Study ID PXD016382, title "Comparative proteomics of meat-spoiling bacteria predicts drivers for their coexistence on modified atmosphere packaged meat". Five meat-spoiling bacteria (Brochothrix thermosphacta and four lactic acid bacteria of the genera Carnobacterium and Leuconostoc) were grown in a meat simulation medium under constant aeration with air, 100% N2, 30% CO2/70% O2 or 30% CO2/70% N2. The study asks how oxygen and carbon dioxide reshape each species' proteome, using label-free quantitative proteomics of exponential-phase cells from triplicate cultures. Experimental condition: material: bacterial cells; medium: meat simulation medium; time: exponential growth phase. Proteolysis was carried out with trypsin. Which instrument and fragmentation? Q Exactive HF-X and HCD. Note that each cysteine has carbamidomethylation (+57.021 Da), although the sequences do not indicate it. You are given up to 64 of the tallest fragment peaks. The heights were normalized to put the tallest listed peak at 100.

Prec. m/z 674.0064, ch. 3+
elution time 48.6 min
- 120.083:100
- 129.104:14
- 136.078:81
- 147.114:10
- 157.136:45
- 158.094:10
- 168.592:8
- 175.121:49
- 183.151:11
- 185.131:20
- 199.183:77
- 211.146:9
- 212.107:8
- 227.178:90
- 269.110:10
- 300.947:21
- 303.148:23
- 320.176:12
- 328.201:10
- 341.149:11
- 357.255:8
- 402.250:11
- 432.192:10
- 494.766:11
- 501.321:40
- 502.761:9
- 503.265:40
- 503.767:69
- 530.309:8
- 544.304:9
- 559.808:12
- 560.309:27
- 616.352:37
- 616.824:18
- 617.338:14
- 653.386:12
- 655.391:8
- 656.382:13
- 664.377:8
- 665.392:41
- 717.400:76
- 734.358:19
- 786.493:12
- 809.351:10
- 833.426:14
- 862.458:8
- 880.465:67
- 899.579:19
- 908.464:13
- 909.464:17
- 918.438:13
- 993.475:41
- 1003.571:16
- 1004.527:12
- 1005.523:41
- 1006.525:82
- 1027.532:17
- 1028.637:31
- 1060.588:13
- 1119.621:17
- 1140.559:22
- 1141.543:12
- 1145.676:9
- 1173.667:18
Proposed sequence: ALEEDHANLFYTDVQVR
How sure: confident, 99%
Modifications: none
Formula: C89H134N24O30
Precursor mass error: +13.7 ppm
Matched intensity: 40%
Backbone bonds with an ion: 8 of 16
Organism: Carnobacterium maltaromaticum
Order not fixed by the main ion series: A1-L2, E3-L9, Q15-V16
Annotation: 120.08 imm(F), 136.08 imm(Y), 157.14 a2, 158.09 y1-NH3, 175.12 y1, 185.13 b2, 402.25 y3, 432.19 b8-NH3++, 501.32 y4, 616.35 y5, 717.40 y6, 862.46 y7-H2O, 880.47 y7, 918.44 y15++, 993.48 b9, 1027.53 y8, 1140.56 b10